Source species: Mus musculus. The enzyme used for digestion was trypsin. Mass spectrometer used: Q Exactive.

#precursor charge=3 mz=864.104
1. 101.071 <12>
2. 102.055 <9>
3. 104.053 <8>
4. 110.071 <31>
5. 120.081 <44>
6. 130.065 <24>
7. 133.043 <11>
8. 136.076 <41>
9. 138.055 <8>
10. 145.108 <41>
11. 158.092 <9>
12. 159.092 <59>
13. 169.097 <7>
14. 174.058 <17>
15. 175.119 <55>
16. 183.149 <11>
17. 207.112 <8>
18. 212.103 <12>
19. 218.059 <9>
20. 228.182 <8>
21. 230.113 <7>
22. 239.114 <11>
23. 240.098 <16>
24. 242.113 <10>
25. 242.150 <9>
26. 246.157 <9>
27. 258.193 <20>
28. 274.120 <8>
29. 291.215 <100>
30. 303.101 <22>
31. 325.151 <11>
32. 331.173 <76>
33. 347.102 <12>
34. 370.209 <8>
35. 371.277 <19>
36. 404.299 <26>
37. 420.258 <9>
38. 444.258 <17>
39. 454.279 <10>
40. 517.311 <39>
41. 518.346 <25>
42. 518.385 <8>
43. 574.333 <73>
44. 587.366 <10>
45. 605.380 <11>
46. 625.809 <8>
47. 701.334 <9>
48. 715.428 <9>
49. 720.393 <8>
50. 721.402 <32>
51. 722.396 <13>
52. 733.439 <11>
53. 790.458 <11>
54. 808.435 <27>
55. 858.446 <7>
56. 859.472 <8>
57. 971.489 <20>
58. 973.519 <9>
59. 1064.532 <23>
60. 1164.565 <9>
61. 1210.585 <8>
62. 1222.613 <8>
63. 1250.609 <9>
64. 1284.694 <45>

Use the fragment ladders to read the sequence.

Precursor (3+) at m/z 864.104: neutral mass 2589.290 Da.

From the C-terminus, the y series, with water plus one proton (19.018) as its origin:
y1 291.215: +272.197 = K(+144.10)
y2 420.258: +129.043 = E
y3 517.311: +97.053 = P
y4 574.333: +57.022 = G
y5 721.402: +147.069 = F
y6 808.435: +87.033 = S
y7 971.489: +163.054 = Y
Subtract the last y ion from the whole peptide (MH+): 1618.81 = an unread stretch

In the b series, reading runs from the N-terminus and begins at a proton (1.007):
b1 258.193: +257.186 = L/I with the terminal +144.10
b2 371.277: +113.084 = L/I
b3 518.346: +147.069 = F
b4 605.380: +87.034 = S
b5 733.439: +128.059 = Q
b6 790.458: +57.019 = G
b8 1064.532: +274.074 = maybe C(+57.02) + N; order not shown
b9 1250.609: +186.077 = W

b 1250.609 plus y 971.489 differs from the neutral mass plus two protons by 369.21 = an unread stretch

From these steps alone: (+144.10)-LLFSQG(274.074 Da)W(369.21 Da)YSFGPEK(+144.10). Leu and Ile weigh the same, so both are written L.

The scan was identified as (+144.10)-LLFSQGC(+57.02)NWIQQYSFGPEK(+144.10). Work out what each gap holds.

The gap of 274.074 is C(+57.02)N, calculated 274.074.
The gap of 369.21 is IQQ, calculated 369.201.
Total: 2589.293 Da calculated, 2589.290 Da from the precursor.

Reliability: confident
Marked peaks: 101.071 (Imm-Q), 102.055 (Imm-E), 120.081 (Imm-F), 133.043 (Imm-C(cam)), 136.076 (Imm-Y), 145.108 (intact tag), 159.092 (Imm-W), 218.059 (int(GC(+57.02))), 242.150 (int(IQ)), 258.193 (b1+), 291.215 (y1+), 370.209 (int(IQQ)), 371.277 (b2+), 420.258 (y2+), 517.311 (y3+), 518.346 (b3+), 574.333 (y4+), 587.366 (b4-H2O+), 605.380 (b4+), 715.428 (b5-H2O+), 721.402 (y5+), 733.439 (b5+), 790.458 (b6+), 808.435 (y6+), 971.489 (y7+), 1064.532 (b8+), 1210.585 (y9-NH3+), 1222.613 (a9+), 1250.609 (b9+)